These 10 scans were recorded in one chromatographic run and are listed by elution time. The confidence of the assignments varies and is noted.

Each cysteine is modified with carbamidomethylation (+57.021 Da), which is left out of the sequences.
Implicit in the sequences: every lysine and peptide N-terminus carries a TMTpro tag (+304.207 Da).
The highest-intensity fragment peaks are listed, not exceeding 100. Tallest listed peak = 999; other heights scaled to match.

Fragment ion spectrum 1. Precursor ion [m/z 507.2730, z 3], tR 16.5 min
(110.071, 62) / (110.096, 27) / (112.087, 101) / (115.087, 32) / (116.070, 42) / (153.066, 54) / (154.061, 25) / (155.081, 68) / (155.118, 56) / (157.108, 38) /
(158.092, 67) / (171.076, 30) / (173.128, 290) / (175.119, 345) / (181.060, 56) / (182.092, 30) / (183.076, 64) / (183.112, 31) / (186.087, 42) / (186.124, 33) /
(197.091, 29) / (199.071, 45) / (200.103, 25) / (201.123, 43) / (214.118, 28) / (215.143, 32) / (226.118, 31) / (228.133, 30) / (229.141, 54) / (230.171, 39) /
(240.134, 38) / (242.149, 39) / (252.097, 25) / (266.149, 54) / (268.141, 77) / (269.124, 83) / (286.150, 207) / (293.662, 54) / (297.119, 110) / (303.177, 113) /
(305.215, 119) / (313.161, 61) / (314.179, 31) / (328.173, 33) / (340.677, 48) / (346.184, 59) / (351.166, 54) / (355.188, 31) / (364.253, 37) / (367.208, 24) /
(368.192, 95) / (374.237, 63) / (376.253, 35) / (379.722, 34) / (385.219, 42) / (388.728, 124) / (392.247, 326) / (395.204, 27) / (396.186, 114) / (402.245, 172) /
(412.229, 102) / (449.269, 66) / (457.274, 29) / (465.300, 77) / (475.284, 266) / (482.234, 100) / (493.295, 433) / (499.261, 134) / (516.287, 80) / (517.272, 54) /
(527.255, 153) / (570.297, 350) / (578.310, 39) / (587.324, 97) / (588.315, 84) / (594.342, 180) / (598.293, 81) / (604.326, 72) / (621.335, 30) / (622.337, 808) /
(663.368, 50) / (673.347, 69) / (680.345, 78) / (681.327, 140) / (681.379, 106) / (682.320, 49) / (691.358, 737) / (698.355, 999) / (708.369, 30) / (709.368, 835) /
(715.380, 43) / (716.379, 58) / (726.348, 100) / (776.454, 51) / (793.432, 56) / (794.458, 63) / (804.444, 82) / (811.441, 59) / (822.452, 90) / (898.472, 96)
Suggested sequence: none found
Measured neutral mass: 1518.797 Da

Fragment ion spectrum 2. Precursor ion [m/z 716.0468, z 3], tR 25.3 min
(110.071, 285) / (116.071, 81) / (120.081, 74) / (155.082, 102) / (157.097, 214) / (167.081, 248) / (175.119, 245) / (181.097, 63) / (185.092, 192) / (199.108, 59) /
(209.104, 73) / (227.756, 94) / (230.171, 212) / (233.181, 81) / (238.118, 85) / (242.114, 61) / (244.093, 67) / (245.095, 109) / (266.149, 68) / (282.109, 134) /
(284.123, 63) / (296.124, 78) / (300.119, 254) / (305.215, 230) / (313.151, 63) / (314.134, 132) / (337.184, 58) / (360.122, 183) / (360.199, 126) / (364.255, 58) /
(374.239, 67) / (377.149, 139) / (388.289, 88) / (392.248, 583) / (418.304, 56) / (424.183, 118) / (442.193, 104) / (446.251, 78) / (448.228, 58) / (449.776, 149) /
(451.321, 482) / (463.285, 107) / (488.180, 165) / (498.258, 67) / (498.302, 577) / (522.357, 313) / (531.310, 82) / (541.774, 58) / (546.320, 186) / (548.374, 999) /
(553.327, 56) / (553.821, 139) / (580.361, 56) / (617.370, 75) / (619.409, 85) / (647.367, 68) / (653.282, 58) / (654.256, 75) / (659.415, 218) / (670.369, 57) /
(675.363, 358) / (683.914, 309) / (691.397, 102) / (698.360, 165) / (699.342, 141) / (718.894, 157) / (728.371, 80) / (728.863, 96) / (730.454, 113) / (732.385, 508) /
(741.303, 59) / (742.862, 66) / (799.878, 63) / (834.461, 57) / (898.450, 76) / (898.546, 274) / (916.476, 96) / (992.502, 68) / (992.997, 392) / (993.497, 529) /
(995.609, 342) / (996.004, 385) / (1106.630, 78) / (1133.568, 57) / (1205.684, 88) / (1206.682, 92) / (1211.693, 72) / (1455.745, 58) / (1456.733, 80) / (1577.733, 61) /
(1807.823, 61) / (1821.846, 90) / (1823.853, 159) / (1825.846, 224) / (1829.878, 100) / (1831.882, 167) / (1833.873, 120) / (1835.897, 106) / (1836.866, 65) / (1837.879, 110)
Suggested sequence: SAVEAQNEVTENPK + a sodium ion in place of a proton (+21.982 Da) (site open), probability 0.40
Measured neutral mass: 2145.119 Da
Identified fragments: 451.32 y1, 548.37 y2, 1455.75 y10, 728.37 y10(2+), 392.25 b1, 463.29 b2, 691.40 b4, 364.26 a1, 305.22 tag ion

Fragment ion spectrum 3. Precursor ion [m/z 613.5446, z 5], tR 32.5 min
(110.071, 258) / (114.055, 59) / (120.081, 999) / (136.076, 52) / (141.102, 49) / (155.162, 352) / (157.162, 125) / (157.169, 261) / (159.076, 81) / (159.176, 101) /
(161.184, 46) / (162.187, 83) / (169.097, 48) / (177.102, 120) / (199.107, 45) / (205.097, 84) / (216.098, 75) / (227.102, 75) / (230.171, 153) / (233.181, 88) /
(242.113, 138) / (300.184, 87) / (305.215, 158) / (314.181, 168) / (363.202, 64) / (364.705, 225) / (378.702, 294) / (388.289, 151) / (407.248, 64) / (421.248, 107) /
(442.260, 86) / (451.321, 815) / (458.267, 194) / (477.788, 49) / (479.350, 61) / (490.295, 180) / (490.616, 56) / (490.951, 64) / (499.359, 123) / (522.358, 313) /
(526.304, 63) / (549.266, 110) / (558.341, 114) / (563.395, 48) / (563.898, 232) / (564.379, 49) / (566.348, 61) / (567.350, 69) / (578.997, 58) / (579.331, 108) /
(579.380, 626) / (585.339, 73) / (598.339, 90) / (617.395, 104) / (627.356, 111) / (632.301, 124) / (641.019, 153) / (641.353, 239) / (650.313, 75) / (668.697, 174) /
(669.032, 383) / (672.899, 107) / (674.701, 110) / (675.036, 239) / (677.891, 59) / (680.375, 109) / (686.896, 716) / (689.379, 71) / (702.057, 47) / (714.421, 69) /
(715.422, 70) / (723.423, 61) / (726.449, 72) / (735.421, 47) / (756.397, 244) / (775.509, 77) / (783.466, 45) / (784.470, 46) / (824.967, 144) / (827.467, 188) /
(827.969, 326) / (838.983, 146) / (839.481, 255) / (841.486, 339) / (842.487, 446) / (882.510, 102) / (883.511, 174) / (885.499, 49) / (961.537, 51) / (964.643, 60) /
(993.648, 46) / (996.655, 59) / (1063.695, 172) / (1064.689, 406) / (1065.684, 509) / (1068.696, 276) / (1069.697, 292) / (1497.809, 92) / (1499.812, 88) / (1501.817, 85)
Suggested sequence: GQHEPSKPPPAGETVTGGFGAK picked at isotope +2, probability 0.99
Measured neutral mass: 3062.687 Da (M+2 peak)
Identified fragments: 451.32 y1, 522.36 y2, 579.38 y3, 726.45 y4, 783.47 y5, 490.30 b2, 627.36 b3, 314.18 b3(2+), 756.40 b4, 378.70 b4(2+), 686.90 b7(2+), 458.27 b7(3+), 735.42 b8(2+), 490.62 b8(3+), 579.00 b11(3+), 641.02 b13(3+), 674.70 b14(3+), 677.89 b7-H2O(2+), 216.10 int TGG, 363.20 int PPPA, 549.27 int PPPAGE, 617.40 int PSK, 110.07 immonium H, 120.08 immonium F, 305.22 tag ion, 490.95 b8(3+) M+1, 579.33 b11(3+) M+1, 641.35 b13(3+) M+1, 675.04 b14(3+) M+1, 784.47 y5 M+1

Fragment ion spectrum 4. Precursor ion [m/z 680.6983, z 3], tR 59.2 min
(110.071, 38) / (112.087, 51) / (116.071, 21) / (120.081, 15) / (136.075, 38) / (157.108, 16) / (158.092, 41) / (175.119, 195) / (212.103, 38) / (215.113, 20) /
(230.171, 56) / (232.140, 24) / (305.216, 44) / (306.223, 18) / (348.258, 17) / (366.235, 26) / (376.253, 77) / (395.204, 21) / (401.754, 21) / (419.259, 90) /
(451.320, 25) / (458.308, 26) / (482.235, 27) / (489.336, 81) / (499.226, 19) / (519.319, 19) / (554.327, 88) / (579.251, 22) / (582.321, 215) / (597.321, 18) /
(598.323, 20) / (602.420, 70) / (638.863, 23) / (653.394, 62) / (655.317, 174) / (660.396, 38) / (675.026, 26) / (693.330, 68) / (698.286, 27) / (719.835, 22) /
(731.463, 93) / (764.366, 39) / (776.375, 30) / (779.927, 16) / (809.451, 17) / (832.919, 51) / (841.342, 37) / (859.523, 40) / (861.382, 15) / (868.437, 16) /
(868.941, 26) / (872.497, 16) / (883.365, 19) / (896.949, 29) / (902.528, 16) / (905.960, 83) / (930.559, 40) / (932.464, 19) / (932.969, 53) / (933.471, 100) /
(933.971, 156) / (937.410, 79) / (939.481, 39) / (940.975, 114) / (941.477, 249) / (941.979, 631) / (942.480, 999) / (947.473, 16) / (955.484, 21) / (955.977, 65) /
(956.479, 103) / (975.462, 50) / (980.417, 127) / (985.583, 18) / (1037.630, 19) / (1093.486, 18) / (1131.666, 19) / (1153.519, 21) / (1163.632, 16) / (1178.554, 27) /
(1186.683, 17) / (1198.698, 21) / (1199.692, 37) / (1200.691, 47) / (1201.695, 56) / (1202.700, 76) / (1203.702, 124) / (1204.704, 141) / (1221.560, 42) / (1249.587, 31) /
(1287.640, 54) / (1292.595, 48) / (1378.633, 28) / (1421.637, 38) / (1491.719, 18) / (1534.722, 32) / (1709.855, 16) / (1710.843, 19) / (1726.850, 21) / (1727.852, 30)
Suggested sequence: not identified
Measured neutral mass: 2039.073 Da

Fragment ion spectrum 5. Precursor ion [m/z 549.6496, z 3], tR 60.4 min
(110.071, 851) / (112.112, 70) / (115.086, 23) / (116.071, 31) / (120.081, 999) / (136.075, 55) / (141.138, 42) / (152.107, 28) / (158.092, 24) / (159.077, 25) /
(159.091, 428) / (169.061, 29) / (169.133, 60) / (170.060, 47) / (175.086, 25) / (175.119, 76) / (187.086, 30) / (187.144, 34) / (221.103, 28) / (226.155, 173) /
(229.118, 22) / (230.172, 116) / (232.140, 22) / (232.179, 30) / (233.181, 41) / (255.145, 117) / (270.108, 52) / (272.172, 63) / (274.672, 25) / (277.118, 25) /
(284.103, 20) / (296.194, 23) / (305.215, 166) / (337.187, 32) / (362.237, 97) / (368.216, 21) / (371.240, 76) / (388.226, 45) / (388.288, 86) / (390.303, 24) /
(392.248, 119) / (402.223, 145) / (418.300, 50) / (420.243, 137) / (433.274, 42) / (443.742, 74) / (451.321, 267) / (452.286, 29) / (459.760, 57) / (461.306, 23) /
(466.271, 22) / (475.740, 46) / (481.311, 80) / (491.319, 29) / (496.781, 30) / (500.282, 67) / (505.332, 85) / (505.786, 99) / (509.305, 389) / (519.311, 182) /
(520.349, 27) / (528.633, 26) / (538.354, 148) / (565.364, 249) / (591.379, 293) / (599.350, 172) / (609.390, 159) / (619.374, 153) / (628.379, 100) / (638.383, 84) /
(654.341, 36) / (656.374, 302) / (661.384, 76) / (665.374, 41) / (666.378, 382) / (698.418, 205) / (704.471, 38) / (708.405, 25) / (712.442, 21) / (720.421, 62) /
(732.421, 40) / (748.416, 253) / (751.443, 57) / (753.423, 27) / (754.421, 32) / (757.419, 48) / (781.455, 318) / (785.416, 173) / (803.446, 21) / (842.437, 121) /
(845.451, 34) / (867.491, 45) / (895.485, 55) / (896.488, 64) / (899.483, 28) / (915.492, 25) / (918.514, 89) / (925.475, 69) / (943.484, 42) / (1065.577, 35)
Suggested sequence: none found
Measured neutral mass: 1645.927 Da

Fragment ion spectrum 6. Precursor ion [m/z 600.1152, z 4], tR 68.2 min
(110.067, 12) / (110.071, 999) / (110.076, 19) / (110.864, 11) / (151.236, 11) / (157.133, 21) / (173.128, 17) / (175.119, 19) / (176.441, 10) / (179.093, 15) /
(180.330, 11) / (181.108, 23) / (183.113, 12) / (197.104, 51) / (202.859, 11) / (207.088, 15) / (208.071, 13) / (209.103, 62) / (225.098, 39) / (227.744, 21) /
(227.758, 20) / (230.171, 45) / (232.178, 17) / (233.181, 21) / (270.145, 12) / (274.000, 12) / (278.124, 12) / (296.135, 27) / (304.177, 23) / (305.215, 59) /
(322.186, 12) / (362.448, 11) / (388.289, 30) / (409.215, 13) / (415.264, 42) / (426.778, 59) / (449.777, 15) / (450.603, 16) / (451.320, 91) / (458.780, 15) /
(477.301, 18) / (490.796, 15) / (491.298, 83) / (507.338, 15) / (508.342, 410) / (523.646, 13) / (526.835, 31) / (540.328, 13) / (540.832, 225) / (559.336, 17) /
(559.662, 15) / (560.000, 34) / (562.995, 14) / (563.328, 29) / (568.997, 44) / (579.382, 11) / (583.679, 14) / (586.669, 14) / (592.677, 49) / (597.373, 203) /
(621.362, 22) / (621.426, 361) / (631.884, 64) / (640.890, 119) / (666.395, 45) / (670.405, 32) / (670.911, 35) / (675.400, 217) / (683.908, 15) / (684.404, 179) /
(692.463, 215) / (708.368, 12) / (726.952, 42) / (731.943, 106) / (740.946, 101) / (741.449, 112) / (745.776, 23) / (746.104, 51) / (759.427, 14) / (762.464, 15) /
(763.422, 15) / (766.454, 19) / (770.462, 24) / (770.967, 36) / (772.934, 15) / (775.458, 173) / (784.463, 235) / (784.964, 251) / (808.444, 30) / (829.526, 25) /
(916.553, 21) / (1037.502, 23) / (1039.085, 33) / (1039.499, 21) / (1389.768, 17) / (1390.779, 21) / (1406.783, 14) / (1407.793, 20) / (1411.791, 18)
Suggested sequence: KDEVISSLSHAIGK picked at isotope +1, probability 0.99
Measured neutral mass: 2396.432 Da (M+1 peak)
Identified fragments: 451.32 y1, 508.34 y2, 621.43 y3, 692.46 y4, 829.53 y5, 415.26 y5(2+), 916.55 y6, 458.78 y6(2+), 426.78 b2(2+), 491.30 b3(2+), 540.83 b4(2+), 597.37 b5(2+), 640.89 b6(2+), 684.40 b7(2+), 740.95 b8(2+), 784.46 b9(2+), 569.00 b10(3+), 592.68 b11(3+), 449.78 y6-H2O(2+), 631.88 b6-H2O(2+), 675.40 b7-H2O(2+), 731.94 b8-H2O(2+), 775.46 b9-H2O(2+), 181.11 int HA-CO, 197.10 int SH-CO, 207.09 int SH-H2O, 209.10 int HA, 225.10 int SH, 278.12 int SHA-H2O, 296.14 int SHA, 322.19 int HAI, 110.07 immonium H, 305.22 tag ion, 741.45 b8(2+) M+1, 784.96 b9(2+) M+1

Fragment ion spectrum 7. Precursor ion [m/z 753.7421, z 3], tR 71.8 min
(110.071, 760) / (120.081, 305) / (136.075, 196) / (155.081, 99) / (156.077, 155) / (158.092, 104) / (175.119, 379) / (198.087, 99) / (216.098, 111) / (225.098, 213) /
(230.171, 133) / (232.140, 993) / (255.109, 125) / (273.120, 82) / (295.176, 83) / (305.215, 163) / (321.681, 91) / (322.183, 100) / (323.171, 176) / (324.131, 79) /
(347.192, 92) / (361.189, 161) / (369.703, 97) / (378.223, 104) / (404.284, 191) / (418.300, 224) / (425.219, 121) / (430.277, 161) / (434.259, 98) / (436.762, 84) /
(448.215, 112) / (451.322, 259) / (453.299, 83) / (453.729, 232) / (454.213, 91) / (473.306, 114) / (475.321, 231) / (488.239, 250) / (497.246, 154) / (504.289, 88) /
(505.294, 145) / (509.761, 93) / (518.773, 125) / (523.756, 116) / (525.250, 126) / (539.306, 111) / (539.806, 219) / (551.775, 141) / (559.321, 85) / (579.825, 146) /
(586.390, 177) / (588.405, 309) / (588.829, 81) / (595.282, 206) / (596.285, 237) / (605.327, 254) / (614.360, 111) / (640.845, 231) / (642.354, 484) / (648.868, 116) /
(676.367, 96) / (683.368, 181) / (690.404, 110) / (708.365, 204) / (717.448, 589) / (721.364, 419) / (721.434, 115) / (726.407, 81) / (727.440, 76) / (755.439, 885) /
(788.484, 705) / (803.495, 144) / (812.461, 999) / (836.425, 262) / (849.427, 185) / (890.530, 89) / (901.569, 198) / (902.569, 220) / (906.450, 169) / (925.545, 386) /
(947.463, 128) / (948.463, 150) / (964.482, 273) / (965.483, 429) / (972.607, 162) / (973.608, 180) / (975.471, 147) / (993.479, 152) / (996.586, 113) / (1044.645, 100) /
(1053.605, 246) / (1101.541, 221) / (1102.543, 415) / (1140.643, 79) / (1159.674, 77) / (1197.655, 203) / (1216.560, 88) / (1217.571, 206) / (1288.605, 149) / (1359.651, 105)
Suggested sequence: LGLEALAAN[Deamidated]HQQLFTDGR, probability 0.90
Mass error: +2.9 ppm
Measured neutral mass: 2258.204 Da
Identified fragments: 175.12 y1, 232.14 y2, 448.22 y4, 595.28 y5, 708.37 y6, 836.43 y7, 964.48 y8, 1101.54 y9, 1216.56 y10, 418.30 b1, 475.32 b2, 588.41 b3, 717.45 b4, 788.48 b5, 901.57 b6, 972.61 b7, 158.09 y1-NH3, 216.10 y4-NH3(2+), 947.46 y8-NH3, 1140.64 b9-H2O, 324.13 int AN[Deamidated]H, 110.07 immonium H, 120.08 immonium F, 305.22 tag ion, 902.57 b6 M+1, 948.46 y8-NH3 M+1, 973.61 b7 M+1

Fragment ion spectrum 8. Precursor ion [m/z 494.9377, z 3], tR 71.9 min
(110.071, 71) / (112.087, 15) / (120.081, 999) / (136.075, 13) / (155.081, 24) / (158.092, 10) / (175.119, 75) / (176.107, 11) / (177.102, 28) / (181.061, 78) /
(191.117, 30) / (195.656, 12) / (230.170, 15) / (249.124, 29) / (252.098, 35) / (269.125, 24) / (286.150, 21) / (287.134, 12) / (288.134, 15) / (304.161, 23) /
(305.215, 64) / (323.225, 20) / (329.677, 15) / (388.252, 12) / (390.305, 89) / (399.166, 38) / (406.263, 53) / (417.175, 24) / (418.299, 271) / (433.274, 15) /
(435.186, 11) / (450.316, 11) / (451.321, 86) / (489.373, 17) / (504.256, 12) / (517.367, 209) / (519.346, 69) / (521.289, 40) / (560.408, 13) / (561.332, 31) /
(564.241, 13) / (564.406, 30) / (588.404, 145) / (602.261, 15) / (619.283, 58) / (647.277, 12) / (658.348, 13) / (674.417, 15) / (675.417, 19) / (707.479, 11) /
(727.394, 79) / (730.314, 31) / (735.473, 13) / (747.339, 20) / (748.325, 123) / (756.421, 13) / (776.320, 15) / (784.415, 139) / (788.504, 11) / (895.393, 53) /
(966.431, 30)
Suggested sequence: IVAFEN[Ammonia-loss]AFER, probability 0.70
Measured neutral mass: 1481.791 Da
Identified fragments: 175.12 y1, 304.16 y2, 619.28 y5, 748.33 y6, 895.39 y7, 966.43 y8, 418.30 b1, 517.37 b2, 588.40 b3, 735.47 b4, 158.09 y1-NH3, 286.15 y2-H2O, 287.13 y2-NH3, 504.26 y4-H2O, 602.26 y5-NH3, 730.31 y6-H2O, 390.31 a1, 489.37 a2, 560.41 a3, 707.48 a4, 112.09 immonium R-NH3, 120.08 immonium F, 305.22 tag ion

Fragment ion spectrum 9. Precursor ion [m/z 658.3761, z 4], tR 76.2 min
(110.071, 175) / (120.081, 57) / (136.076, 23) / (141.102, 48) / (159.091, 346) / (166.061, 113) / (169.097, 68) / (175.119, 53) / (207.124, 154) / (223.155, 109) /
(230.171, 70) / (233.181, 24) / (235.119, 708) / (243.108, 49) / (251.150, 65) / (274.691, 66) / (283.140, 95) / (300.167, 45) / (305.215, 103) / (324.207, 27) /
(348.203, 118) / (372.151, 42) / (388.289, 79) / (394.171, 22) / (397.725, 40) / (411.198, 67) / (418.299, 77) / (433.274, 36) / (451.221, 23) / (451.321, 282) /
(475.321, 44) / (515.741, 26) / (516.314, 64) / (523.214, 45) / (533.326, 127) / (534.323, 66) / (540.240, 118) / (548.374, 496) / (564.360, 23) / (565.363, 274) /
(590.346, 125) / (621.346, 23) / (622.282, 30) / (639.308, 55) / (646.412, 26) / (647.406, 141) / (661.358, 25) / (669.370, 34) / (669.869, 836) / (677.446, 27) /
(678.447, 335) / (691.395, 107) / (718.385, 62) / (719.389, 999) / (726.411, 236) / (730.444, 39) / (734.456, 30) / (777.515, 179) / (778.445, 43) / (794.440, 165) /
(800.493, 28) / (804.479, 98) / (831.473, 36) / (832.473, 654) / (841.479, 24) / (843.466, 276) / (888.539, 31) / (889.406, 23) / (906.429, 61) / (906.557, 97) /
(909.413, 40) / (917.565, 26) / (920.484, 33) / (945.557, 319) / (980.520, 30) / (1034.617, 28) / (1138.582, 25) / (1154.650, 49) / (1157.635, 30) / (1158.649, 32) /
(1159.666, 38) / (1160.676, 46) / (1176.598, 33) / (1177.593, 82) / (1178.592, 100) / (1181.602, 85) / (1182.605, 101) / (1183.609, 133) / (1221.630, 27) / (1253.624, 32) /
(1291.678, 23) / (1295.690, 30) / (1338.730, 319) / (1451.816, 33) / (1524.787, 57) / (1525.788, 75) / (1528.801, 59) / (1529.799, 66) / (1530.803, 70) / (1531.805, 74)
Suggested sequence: unidentified
Measured neutral mass: 2629.475 Da

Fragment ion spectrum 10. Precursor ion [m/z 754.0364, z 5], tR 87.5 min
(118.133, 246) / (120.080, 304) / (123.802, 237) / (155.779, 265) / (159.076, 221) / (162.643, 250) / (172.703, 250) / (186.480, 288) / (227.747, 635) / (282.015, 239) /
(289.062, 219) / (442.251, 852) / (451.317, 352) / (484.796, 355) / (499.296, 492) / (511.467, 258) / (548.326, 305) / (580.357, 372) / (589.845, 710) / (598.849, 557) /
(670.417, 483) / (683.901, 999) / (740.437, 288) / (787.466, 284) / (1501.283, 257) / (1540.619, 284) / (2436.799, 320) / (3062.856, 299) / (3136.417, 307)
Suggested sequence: QLHEAIVTLGLAEPSTNISFPLVTVHLEK picked at isotope +1, probability 0.85
Measured neutral mass: 3765.146 Da (M+1 peak)
Identified fragments: 451.32 y1, 580.36 y2, 670.42 y9(2+), 787.47 y11(2+), 442.25 b5(2+), 548.33 b7(2+), 598.85 b8(2+), 683.90 b10(2+), 740.44 b11(2+), 589.85 b8-H2O(2+), 120.08 immonium F

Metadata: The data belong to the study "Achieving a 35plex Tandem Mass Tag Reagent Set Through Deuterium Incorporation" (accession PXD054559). Biological source: Homo sapiens. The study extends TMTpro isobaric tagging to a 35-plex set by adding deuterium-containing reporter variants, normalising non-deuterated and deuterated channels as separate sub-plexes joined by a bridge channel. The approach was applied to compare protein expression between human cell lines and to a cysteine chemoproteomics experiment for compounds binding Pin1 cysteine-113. The digesting enzyme was trypsin. MS/MS fragmentation: HCD.